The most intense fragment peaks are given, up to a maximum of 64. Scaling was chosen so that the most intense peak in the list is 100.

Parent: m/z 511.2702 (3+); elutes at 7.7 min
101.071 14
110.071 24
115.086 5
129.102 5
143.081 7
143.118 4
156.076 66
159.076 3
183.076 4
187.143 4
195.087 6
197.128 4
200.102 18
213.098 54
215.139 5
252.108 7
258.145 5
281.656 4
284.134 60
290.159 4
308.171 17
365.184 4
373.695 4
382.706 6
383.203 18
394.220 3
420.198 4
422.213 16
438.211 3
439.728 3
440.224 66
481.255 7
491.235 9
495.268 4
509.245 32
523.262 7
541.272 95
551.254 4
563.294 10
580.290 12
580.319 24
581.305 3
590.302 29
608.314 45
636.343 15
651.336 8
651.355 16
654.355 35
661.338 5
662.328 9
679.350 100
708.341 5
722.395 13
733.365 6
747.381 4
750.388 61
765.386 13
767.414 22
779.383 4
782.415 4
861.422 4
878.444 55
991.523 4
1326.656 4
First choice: AVHNSVAAQLTGVAGH
Conf.: 0.99
Theoretical neutral mass: 1530.7903 Da
Intensity explained: 90%
Order not fixed by the main ion series: A1-H3
Marked peaks:
101.071	immonium Q
110.071	immonium H
115.086	internal-AA-28
143.081	internal-AA
143.118	a2
156.076	y1
159.076	internal-TG
187.143	internal-LT-28
195.087	y2-18
197.128	internal-LT-18
200.102	internal-AQ
213.098	y2
215.139	internal-LT
252.108	internal-HN
258.145	internal-SVA
284.134	y3
290.159	b3-18
308.171	b3
382.706	y8-18(2+)
383.203	y4
394.220	a4
422.213	b4
438.211	internal-VHNS
439.728	b9(2+)
440.224	y5
491.235	b5-18
509.245	b5
523.262	y6-18
541.272	y6
580.319	a6
590.302	b6-18
608.314	b6
636.343	y7-18
651.355	b14-18(2+)
654.355	y7
661.338	b7-18
662.328	b7-17
679.350	b7
722.395	a8
733.365	b8-17
750.388	b8
765.386	y8-17
782.415	y8
861.422	b9-17
878.444	b9
991.523	b10

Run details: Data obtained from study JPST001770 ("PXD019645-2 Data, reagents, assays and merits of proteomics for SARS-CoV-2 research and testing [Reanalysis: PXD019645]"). enzyme=trypsin. Instrument used: Orbitrap Fusion Lumos.